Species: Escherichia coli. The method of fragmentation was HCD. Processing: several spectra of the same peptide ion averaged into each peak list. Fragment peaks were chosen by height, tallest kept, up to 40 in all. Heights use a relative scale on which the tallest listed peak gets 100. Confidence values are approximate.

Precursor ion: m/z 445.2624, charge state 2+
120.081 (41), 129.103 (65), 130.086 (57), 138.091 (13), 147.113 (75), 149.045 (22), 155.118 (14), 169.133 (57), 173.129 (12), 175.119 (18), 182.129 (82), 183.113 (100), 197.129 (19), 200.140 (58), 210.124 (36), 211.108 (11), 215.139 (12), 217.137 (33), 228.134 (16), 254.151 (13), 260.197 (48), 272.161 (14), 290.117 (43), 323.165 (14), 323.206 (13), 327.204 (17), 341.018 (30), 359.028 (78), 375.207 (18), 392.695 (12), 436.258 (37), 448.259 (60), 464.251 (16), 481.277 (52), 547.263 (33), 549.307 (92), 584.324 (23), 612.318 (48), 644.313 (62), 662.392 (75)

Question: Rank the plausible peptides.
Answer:
#1 QVLTGMIK - 0.99

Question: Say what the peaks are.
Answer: 129.103 is y1-H2O+, 130.086 is y1-NH3+, 147.113 is y1+, 197.129 is int. LT-H2O, 200.140 is a2+, 210.124 is b2-H2O+, 211.108 is b2-NH3+, 215.139 is int. LT, 228.134 is b2+, 254.151 is int. LTG-H2O, 260.197 is y2+, 272.161 is int. LTG, 290.117 is int. TGM, 323.206 is b3-H2O+, 436.258 is precursor-H2O++, 448.259 is y4+, 481.277 is b5-H2O+, 549.307 is y5+, 612.318 is b6-H2O+, 662.392 is y6+